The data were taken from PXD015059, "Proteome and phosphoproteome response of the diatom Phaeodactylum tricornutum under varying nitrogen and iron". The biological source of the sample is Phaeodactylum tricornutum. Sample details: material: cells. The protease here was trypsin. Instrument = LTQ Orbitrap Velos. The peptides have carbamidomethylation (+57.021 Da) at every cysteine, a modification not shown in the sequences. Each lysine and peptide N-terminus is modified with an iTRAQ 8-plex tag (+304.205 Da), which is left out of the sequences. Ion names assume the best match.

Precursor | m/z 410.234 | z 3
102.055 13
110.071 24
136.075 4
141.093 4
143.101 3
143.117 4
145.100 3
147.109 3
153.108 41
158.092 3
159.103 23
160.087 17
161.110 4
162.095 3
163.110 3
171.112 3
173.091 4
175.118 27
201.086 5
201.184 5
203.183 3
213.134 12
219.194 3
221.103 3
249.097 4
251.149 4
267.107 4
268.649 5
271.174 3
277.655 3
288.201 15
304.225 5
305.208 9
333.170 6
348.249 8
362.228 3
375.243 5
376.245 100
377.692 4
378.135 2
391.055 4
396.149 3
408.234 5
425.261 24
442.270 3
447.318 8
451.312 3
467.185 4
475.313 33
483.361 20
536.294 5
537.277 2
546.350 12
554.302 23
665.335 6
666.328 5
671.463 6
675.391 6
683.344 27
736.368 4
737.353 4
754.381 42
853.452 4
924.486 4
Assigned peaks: y1+ = 175.118, y2+ = 288.201, y3+ = 425.261, y3++ = 213.134, y4+ = 554.302, y4++ = 277.655, y5+ = 683.344, y6+ = 754.381, y6++ = 377.692, y7+ = 853.452, b1+ = 376.245, b2+ = 475.313, b3+ = 546.350, b4+ = 675.391, y1-NH3+ = 158.092, y2-NH3+ = 271.174, y3-NH3+ = 408.234, y4-H2O+ = 536.294, y4-NH3+ = 537.277, y4-H2O++ = 268.649, y5-H2O+ = 665.335, y5-NH3+ = 666.328, y5-H2O++ = 333.170, y6-H2O+ = 736.368, y6-NH3+ = 737.353, a1+ = 348.249, a2+ = 447.318, int VA-CO = 143.117, int VA = 171.112, int AE-CO = 173.091, int AE = 201.086, int EH-H2O = 249.097, int HL = 251.149, int EH = 267.107, int EEH = 396.149, int AEEH = 467.185, imm E = 102.055, imm H = 110.071
Top hit: AVAEEHLR
Match confidence: very high, 99%
Could also be: nothing close
PTMs: only the fixed ones
Calculated monoisotopic mass: 1227.6878 Da
Intensity explained: 72%
Cleavages seen: 7 of 7
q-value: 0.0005
Source protein: DUF6824 domain-containing protein (PTTT1_LOCUS44159, A0A8J9SGQ0)
Position in protein: 239-246
Neutral mass: 1227.680 Da
Order not shown by the fragments: none